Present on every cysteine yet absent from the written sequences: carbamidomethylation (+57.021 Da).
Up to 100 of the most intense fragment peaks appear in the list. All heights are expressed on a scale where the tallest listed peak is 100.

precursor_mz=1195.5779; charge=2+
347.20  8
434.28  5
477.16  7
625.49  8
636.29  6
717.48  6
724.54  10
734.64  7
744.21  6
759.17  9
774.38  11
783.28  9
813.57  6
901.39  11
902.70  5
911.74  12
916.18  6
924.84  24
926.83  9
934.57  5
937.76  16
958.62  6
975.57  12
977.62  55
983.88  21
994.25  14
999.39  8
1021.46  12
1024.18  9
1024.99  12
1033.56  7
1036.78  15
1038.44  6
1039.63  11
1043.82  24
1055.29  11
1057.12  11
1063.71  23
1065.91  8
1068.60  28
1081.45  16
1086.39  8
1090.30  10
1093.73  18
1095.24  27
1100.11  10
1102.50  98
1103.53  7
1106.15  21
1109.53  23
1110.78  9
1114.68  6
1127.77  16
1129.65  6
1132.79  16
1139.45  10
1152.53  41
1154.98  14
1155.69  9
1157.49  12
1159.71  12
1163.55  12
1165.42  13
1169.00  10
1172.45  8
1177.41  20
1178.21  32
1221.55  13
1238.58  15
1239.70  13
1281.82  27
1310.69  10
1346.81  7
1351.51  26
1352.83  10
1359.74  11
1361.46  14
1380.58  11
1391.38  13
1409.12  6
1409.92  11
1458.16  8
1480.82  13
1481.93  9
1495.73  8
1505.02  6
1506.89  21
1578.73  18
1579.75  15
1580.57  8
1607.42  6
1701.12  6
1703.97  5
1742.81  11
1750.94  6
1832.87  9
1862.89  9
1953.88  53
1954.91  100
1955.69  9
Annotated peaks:
m/z 1038.44: y9+
m/z 1109.53: y10+
m/z 1238.58: y11+
m/z 1351.51: y12+
m/z 1480.82: y13+
m/z 1579.75: y14+
m/z 1742.81: y15+
m/z 1953.88: y17+
m/z 977.62: y17++
m/z 1102.50: y19++
m/z 1039.63: b9+
m/z 1152.53: b10+
m/z 1221.55: y11-NH3+
m/z 1021.46: b9-H2O+ or y9-NH3+
m/z 1239.70: y11+ 13C
m/z 1481.93: y13+ 13C
m/z 1580.57: y14+ 13C
Top hit: ADIHPNYVEIEATCSCGNVIK 99%
Modified residues: only the fixed ones; Formula: C101H160N28O35S2; Precursor mass error: +15.5 ppm; Matched intensity: 29%; Bond coverage: 9 of 20; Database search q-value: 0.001; Order not fixed by the main ion series: A1-D2, I3-H4, P5-N6, T13-K21

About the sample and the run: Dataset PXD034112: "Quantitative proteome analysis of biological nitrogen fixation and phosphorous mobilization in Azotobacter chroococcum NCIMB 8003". The sample: organism: Azotobacter chroococcum; strain: NCIMB 8003; material: cells. Proteins were proteolysed with trypsin. Acquisition: CID on Orbitrap Fusion. Fragment m/z values are accurate only to about 0.5.